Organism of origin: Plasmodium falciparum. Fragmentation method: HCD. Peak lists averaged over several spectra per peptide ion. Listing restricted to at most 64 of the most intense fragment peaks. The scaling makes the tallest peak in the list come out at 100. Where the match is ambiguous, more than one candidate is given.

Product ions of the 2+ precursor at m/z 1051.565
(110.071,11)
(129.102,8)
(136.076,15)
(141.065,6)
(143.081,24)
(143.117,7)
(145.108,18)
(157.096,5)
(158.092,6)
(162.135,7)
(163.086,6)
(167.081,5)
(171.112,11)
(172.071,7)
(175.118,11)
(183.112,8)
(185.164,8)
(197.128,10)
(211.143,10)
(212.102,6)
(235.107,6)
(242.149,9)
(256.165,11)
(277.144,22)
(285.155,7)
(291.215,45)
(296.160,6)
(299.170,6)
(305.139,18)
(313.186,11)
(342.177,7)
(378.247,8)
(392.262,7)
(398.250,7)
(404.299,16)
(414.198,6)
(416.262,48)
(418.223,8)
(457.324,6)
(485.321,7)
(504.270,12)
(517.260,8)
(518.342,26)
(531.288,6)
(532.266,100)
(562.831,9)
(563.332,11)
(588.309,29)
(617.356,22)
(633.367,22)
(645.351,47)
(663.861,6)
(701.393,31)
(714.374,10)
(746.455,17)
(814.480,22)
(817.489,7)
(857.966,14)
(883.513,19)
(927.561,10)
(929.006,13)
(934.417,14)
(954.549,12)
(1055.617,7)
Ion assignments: y1+ +R = 175.118, y3+ +QL = 416.262, y4+ +D = 531.288, y5+ +G = 588.309, y6+ +L = 701.393, y7+ +I = 814.480, y8+ +L = 927.561, y9+ +Q = 1055.617, b1+ +(itraq4)-C(cam) = 305.139, b2+ +L = 418.223, b3+ +N = 532.266, b4+ +L = 645.351, b6+ +C(cam)E = 934.417, y1-NH3+ = 158.092, y3-H2O+ = 398.250, a1+ = 277.144, a3+ = 504.270, a4+ = 617.356, internal-LG-CO = 143.117, internal-LG = 171.112, internal-LQ = 242.149, internal-LGDQ = 414.198, cleaved tag = 145.108
Best hit: (itraq4)-C(cam)LNLC(cam)ELQLILGDQLR
ID confidence: 99%
Mods: an iTRAQ 4-plex tag on the N-terminus, carbamidomethylation on C1 and carbamidomethylation on C5; Calculated mass: 2101.1146 Da; Backbone bonds with an ion: 13 of 15